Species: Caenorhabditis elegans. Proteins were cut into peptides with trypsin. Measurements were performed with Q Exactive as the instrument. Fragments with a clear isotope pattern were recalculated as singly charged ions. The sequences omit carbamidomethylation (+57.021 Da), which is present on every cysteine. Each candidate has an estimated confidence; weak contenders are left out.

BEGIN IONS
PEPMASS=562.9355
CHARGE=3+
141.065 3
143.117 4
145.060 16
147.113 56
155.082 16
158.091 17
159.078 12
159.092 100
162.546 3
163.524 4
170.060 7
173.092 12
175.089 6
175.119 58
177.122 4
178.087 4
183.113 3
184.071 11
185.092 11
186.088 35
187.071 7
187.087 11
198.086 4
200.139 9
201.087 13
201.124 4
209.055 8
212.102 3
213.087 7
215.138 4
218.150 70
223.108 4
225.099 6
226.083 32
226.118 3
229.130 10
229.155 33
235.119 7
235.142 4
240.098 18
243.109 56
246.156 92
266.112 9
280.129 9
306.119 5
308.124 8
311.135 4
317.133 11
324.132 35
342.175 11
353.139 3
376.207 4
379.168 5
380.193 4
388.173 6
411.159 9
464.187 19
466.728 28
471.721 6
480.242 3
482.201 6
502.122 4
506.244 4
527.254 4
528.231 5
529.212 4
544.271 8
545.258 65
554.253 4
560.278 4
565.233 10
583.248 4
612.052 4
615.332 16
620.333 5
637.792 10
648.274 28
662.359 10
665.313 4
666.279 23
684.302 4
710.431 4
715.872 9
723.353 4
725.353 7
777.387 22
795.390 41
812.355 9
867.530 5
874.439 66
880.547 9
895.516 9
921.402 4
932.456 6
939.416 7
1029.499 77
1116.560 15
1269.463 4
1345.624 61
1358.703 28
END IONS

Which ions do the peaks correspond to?
y1 (147.113), y2 (218.150), y4 (480.242), y7 (795.390), y8 (932.456), y8^2+ (466.728), y9 (1029.499), y11^2+ (637.792), y12 (1345.624), b2 (243.109), b3 (342.175), y2-18 (200.139), y2-17 (201.124), y6-18 (662.359), y7-18 (777.387), y9-18^2+ (506.244), b2-18 (225.099), b2-17 (226.083), int(NPHN[+0.9840]) (464.187)

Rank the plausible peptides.
NQVAMNPHN[+0.9840]TVFDAK
Conf.: good

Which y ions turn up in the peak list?
y1, y2, y4, y7, y8, y9, y11 and y12.

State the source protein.
Heat shock protein hsp-1 (hsp-1, P09446), residues 57 to 71.

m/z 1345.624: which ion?
m/z 1345.624 is assigned as y12, that is, the last 12 residues (AMNPHNTVFDAK), charge 1+.